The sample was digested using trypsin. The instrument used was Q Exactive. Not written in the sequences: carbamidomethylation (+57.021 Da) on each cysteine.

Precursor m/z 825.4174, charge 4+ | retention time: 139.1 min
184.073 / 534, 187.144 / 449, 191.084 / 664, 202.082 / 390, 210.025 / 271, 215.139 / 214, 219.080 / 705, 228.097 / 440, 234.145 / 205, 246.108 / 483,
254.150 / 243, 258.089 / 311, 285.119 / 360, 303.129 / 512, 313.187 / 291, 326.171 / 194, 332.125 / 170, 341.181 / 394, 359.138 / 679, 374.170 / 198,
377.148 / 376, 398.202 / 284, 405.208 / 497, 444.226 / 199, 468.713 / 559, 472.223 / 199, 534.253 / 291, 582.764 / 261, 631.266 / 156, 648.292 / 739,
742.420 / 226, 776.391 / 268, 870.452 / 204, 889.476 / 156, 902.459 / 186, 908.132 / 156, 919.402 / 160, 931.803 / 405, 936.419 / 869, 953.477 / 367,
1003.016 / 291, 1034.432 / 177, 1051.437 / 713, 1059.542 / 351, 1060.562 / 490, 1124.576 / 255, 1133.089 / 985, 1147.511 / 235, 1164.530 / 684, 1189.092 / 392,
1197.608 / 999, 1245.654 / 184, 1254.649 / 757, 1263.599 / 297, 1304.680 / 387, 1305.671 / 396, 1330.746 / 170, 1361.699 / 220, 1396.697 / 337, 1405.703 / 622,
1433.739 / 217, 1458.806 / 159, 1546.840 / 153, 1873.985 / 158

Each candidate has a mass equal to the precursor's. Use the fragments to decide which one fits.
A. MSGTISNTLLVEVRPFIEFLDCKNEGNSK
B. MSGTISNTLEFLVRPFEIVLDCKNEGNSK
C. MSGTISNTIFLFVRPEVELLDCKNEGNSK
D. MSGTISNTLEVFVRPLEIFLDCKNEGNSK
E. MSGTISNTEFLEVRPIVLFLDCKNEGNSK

MSGTISNTLEFLVRPFEIVLDCKNEGNSK, labeled B. b and y ion matches: 16 for A, 20 for B, 16 for C, 17 for D and 16 for E.

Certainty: 0.99
Labelled peaks: 1197.608 is y20^2 | 1133.089 is y19^2 | 936.419 is y8 | 648.292 is y6 | 1051.437 is y9 | 219.080 is b2 | 1164.530 is y10 | 359.138 is b4-18 | 191.084 is a2 | 468.713 is y8^2 | 184.073 is SN-18 internal | 303.129 is SNT internal | 405.208 is y4 | 246.108 is SGT internal | 187.144 is TI-28 internal | 228.097 is SGT-18 internal | 1189.092 is y20-17^2 | 202.082 is SN internal | 1304.680 is y22^2 | 377.148 is b4 | 953.477 is y16^2 | 285.119 is SNT-18 internal | 1396.697 is y24-17^2 | 258.089 is b3-18 | 1263.599 is y11 | 1003.016 is y17^2 | 534.253 is y5 | 776.391 is y7 | 582.764 is y10^2 | 1124.576 is y19-17^2 | 1147.511 is y10-17 | 1361.699 is y23^2 | 215.139 is TI internal | 234.145 is y2 | 472.223 is b5-18 | 374.170 is PFE internal | 908.132 is y23^3 | 631.266 is y6-17